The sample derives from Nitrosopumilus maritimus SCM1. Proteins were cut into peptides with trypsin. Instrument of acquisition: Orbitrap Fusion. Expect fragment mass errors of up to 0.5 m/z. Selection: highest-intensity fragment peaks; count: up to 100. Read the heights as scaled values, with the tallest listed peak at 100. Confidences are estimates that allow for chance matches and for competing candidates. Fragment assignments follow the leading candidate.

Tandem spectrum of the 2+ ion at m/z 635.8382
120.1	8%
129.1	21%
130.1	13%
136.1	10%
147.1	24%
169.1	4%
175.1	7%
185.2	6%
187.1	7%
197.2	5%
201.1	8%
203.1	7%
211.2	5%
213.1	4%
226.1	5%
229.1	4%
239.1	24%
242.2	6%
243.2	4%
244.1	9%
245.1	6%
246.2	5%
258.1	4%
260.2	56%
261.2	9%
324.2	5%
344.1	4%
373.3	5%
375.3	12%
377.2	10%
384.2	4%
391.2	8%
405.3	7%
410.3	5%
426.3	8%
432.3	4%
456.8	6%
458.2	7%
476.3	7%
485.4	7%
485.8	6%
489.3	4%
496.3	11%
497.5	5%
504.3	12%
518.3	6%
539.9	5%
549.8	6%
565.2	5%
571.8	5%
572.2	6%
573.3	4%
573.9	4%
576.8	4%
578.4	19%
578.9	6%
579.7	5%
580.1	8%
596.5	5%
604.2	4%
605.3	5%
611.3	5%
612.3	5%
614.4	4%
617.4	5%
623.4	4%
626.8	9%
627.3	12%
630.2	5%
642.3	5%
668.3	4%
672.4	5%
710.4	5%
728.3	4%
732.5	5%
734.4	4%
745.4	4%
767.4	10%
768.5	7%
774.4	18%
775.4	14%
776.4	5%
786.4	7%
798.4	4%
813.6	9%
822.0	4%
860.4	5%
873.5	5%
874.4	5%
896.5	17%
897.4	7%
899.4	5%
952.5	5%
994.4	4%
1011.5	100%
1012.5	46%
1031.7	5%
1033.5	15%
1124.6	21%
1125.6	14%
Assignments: y1+ (147.1); y2+ (260.2); y3+ (375.3); y4+ (504.3); y7+ (813.6); y10++ (578.4); b2+ (187.1); b4+ (458.2); b6+ (668.3); b7+ (767.4); b8+ (896.5); b9+ (1011.5); b10+ (1124.6); y1-H2O+ (129.1); y2-H2O+ (242.2); b2-H2O+ (169.1); b9-NH3+ (994.4); p-H2O++ (626.8); b8+ isotope (897.4); b9+ isotope (1012.5); b10+ isotope (1125.6)
Possible identities:
1) DADRPIVEDLK, probability 99%
Elemental formula: C54H91N15O20; Monoisotopic mass: 1269.6565 Da; Precursor mass error: +4.2 ppm; Source protein: Isoleucine--tRNA ligase (Nmar_1120, A9A4N8); Residues: 370-380; Precursor neutral mass: 1269.662 Da; Order not fixed by the main ion series: D3-R4, P5-I6